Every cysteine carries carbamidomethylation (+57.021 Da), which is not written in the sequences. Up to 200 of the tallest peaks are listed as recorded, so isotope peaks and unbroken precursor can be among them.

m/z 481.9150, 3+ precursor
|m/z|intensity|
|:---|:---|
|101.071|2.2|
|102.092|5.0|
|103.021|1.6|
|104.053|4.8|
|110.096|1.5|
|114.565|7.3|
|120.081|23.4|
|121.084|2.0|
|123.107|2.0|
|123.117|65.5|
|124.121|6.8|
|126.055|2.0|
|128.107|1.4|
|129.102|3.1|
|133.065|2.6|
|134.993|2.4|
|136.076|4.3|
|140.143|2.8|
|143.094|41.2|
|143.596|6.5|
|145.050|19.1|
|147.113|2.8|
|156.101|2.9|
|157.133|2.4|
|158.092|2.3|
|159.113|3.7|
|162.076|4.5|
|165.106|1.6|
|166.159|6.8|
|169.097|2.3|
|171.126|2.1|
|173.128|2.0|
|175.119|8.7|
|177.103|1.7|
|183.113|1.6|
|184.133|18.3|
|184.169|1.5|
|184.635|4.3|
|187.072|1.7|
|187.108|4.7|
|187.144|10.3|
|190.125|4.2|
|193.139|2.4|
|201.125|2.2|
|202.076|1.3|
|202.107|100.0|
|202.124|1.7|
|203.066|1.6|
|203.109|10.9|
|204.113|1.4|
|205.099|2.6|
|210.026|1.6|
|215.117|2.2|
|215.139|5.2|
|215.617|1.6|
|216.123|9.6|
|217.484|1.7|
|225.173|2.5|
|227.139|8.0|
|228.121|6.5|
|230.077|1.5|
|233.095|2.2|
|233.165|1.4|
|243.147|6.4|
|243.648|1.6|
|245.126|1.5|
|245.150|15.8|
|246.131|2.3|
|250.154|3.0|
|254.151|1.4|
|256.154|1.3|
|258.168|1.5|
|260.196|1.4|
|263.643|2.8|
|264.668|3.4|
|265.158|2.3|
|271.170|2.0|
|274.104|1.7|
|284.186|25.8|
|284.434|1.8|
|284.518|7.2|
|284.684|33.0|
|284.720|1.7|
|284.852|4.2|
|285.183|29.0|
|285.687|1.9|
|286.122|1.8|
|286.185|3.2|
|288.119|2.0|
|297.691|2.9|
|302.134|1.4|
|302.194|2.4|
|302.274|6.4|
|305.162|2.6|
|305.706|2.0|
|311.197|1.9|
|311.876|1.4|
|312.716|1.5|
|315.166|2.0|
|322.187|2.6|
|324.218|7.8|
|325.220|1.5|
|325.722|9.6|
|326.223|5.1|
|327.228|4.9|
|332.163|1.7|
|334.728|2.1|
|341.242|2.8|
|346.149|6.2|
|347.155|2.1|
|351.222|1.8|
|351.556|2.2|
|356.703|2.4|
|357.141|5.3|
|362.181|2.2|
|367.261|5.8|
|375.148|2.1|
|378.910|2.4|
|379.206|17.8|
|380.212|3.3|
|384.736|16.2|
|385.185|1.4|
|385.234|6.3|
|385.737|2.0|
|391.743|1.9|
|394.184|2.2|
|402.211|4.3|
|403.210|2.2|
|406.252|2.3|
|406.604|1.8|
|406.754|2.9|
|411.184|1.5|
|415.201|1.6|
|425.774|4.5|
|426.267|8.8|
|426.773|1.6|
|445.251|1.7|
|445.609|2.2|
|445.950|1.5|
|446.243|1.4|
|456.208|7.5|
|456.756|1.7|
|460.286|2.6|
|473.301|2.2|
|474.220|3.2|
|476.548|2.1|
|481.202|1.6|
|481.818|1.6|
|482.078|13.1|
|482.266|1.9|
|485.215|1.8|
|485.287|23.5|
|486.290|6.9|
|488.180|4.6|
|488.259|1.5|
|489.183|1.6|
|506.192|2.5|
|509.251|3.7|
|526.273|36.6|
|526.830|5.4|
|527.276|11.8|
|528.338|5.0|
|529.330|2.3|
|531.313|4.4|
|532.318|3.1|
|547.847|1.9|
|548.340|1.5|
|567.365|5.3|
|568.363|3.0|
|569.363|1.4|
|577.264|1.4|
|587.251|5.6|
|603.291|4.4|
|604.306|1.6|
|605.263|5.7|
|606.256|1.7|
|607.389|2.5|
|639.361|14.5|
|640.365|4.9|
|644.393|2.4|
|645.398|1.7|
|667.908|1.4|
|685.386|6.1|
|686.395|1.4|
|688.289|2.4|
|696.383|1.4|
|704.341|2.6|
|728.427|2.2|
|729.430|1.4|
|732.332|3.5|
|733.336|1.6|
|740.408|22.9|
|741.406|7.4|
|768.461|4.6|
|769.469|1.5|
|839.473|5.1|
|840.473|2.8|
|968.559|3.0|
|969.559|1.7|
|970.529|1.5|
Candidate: VSDATMVTLFGFR
Estimated confidence: 99%
Chemical formula: C65H102N16O19S; Monoisotopic mass: 1442.7228 Da; Explained intensity: 21%; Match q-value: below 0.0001; From protein: 40S ribosomal protein S24 (Esi_0002_0192, D7FQ68); Protein positions: 50-62; Measured neutral mass: 1442.723 Da; Stretches of unproven order: V1-S2, A4-T5
Assigned peaks:
imm. M	104.053
imm. F	120.081
imm. F 13C	121.084
y1-NH3+	158.092
a2+	159.113
b2-H2O+	169.097
y1+	175.119
b2+	187.108
y4++	263.643
internal SDA	274.104
internal DAT	288.119
b3+	302.134
y2-NH3+	305.162
y2+	322.187
internal TMV	332.163
y3-NH3+	362.181
internal SDAT	375.148
y3+	379.206
y3+ 13C	380.212
internal MVTL	445.251
b5-H2O+	456.208
b5+	474.220
y4-NH3+	509.251
y4+	526.273
y4+ 13C	527.276
a6+	577.264
b6-H2O+	587.251
b6+	605.263
y5+	639.361
y5+ 13C	640.365
y6+	740.408
y6+ 13C	741.406
y7+	839.473
y7+ 13C	840.473
y8+	970.529

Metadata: The sample was prepared from Ectocarpus siliculosus. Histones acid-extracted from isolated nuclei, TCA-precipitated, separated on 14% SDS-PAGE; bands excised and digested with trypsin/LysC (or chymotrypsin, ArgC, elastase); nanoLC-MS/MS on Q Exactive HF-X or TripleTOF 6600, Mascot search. Conditions of this sample: strain: Ec32; material: histones from isolated nuclei; extract: acid-extracted histones, SDS-PAGE gel band, protease digest. Cleaved with trypsin. The instrument was Q Exactive HF-X, and the fragmentation method was HCD.